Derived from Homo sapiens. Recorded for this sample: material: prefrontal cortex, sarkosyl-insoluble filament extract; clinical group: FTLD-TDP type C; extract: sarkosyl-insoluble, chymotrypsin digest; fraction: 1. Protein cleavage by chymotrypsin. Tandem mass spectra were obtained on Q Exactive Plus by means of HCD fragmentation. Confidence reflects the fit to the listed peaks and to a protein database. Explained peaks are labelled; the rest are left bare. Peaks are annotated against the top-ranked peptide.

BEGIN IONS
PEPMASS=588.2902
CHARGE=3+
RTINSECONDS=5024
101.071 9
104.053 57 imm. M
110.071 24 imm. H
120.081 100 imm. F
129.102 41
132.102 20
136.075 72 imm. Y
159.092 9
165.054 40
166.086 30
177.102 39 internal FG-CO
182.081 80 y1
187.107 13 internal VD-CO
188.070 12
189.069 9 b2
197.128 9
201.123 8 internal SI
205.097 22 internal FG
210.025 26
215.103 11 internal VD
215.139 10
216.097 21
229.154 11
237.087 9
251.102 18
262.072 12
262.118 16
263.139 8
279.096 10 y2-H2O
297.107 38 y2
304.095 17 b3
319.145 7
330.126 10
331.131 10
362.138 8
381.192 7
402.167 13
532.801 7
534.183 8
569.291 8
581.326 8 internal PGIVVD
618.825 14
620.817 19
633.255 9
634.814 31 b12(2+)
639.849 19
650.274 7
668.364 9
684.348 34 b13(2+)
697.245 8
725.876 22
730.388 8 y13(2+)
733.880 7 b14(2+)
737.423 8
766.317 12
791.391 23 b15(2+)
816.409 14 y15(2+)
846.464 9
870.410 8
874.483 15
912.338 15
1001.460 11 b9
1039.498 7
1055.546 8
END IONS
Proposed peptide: MGDFGSIHRPGIVVDY [very strong]
Molecular formula: C79H119N21O23S
Theoretical neutral mass: 1761.8508 Da
Error: -1.2 ppm
Bonds covered: 8 of 15
Measured neutral mass: 1761.849 Da